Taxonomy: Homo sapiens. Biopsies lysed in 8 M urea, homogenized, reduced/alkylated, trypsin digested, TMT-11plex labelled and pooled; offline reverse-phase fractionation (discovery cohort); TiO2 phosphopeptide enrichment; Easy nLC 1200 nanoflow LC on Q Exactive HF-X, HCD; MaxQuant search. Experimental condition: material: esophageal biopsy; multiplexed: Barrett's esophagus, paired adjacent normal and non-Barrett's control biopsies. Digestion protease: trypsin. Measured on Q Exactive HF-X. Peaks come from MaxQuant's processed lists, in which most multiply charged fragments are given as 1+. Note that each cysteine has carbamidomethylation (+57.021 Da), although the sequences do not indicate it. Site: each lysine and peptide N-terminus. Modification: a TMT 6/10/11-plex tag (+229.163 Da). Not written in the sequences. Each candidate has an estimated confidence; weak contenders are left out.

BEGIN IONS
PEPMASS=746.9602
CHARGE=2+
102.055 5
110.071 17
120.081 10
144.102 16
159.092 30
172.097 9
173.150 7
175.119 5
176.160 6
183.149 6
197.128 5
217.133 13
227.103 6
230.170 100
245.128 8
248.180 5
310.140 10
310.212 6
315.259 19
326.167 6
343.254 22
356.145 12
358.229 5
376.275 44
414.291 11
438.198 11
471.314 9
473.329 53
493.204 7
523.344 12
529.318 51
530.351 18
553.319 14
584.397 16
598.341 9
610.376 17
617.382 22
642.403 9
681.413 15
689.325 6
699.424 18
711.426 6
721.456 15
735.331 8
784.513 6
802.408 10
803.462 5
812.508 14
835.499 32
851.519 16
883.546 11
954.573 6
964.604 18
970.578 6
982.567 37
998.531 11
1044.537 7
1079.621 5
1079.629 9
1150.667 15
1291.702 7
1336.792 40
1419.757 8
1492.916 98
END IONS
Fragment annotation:
imm F: 120.081
cleaved tag: 230.170
a1: 315.259
b1: 343.254
y1: 376.275
b2: 414.291
y2: 523.344
b3: 529.318
y3: 610.376
b4: 642.403
y4: 681.413
b5: 699.424
a6: 784.513
b6: 812.508
y6: 851.519
b7: 883.546
y7: 964.604
b8: 970.578
y8: 1079.629
y9: 1150.667
precursor: 1492.916
Candidates, best first: {"IADLGLASFK": 0.99}
PTMs: only the fixed ones
Molecular formula: C64[13C]8H119N13[15N]2O18
Calculated mass: 1491.9067 Da
Precursor mass error: -0.5 ppm
Backbone bonds with an ion: 9 of 9
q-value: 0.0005
Protein match: Receptor-interacting serine/threonine-protein kinase 1 (RIPK1, Q13546)
Organism: Homo sapiens